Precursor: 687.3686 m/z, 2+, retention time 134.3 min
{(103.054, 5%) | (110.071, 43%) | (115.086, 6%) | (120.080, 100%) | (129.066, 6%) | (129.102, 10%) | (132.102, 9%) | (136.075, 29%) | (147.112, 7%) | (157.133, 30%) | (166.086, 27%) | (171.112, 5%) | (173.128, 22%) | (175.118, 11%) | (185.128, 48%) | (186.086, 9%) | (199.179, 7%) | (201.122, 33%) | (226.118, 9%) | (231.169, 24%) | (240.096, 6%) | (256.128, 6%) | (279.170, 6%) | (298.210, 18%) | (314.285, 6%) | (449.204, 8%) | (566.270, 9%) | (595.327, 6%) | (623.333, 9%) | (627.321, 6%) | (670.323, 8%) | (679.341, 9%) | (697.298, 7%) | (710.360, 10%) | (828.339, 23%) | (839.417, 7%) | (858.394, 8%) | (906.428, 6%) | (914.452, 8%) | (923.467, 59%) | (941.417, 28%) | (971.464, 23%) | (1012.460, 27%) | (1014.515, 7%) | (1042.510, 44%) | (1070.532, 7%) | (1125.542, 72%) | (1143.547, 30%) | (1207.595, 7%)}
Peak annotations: 110.071 immonium H; 120.080 immonium F; 129.066 internal GA; 132.102 y1; 157.133 a2; 173.128 internal TV-CO; 185.128 b2; 186.086 internal GGA; 201.122 internal TV; 231.169 y2; 298.210 b3; 623.333 b6; 710.360 b7; 839.417 b8-H2O; 914.452 b9; 971.464 b10; 1014.515 a11; 1042.510 b11; 1125.542 b12-H2O; 1143.547 b12
Match: IALMGHSFGGATVL, 0.99
Precursor error: +3.9 ppm
Termini: one end was not made by the enzyme

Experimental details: The peptides result from digestion with trypsin. Instrument | Q Exactive Plus.